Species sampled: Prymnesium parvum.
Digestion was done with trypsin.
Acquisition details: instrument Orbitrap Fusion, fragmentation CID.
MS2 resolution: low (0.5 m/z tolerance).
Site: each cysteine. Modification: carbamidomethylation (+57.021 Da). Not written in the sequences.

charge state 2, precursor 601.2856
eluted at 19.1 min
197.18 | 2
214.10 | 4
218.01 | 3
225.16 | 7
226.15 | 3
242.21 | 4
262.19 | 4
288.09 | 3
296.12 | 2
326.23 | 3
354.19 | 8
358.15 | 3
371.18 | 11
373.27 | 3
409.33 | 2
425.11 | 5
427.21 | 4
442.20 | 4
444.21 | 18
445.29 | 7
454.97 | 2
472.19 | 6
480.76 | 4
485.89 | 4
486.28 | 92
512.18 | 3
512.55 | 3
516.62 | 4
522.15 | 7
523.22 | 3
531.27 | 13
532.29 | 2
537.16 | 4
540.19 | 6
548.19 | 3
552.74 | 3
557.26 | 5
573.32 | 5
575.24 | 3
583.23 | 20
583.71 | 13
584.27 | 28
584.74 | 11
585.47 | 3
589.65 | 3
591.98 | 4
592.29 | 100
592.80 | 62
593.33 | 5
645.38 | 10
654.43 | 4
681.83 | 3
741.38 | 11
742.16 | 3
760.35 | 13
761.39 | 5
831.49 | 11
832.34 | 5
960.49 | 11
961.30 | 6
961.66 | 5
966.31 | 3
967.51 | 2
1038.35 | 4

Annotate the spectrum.
| m/z | ion |
|---|---|
| 592.29 | precursor-H2O++ |
| 444.21 | y4 |
| 531.27 | y5 |
| 760.35 | y7 |
| 741.38 | b7-NH3 |
| 831.49 | y8 |
| 371.18 | b3 |
| 960.49 | y9 |
| 645.38 | y6 |
| 354.19 | b3-NH3 |
| 225.16 | b2-NH3 |
| 445.29 | y4 iso1 |
| 540.19 | b5-NH3 |
| 961.30 | y9 iso1 |
| 425.11 | b4-NH3 |
| 761.39 | y7 iso1 |
| 832.34 | y8 iso1 |
| 557.26 | b5 |
| 1038.35 | b10-NH3 |
| 242.21 | b2 |
| 480.76 | y9++ |
| 442.20 | b4 |
| 214.10 | a2 |
| 427.21 | y4-NH3 |
| 532.29 | y5 iso1 |

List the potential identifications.
#1 QLEADNSPEAK, near certain

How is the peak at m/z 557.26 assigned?
m/z 557.26 is b5: the first 5 residues (QLEAD), charge 1+.

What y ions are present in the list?
y4, y5, y6, y7, y8 and y9.

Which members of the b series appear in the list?
b2, b3, b4 and b5.

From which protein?
Hsp90 chaperone protein kinase-targeting subunit (AB1Y20_004291, A0AB34IVY5), residues 51 to 61.